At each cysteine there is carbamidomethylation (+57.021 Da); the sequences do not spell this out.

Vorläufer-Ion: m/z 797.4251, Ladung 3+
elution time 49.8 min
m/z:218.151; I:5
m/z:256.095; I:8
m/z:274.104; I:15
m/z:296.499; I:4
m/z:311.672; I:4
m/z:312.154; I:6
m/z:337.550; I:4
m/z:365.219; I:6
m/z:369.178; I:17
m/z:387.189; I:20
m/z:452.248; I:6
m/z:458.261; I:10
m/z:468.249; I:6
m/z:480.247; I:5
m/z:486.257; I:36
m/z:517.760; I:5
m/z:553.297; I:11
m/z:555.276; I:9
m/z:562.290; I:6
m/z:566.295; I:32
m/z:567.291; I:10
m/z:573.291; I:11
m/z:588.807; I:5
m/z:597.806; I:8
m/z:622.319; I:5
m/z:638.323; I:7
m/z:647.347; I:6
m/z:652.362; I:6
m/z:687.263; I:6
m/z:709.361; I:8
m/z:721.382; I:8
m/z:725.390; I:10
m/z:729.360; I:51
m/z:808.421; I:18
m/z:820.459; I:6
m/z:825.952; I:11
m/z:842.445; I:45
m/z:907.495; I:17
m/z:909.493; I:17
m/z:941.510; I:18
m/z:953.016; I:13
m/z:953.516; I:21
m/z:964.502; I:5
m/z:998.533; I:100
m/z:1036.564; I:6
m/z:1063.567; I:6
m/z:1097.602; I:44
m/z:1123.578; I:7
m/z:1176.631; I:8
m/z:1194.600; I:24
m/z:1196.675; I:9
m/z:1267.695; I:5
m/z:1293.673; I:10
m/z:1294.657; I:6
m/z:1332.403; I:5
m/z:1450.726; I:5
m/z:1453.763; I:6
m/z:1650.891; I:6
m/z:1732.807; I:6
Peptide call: DGTLVSPAPVN[+0.9840]AAVVGVIYGGSFAK, 0.95
Calculated mass: 2389.2529 Da | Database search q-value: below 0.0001 | Protein's organism: Ferrimicrobium acidiphilum | Precursor neutral mass: 2389.253 Da
Marked peaks: y2+ = 218.151, y3+ = 365.219, y4+ = 452.248, y6+ = 566.295, y7+ = 729.360, y8+ = 842.445, y9+ = 941.510, y10+ = 998.533, y11+ = 1097.602, y12+ = 1196.675, y13+ = 1267.695, y15+ = 1453.763, y19++ = 909.493, y20++ = 953.016, b3+ = 274.104, b4+ = 387.189, b5+ = 486.257, b6+ = 573.291, b12+ = 1123.578, b13+ = 1194.600, b14+ = 1293.673, b3-H2O+ = 256.095, b4-H2O+ = 369.178, b5-H2O+ = 468.249, b6-H2O+ = 555.276, a5+ = 458.261, int. PVN[+0.9840] = 312.154, int. PAPVN[+0.9840] = 480.247, int. PVN[+0.9840]AAV = 553.297, y20++ M+1 = 953.516

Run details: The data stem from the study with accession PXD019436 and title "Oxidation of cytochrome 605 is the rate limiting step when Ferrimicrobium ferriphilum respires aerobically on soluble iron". Source organism: Ferrimicrobium acidiphilum DSM 19497. The peptides result from digestion with trypsin. Instrument: Orbitrap Fusion, HCD.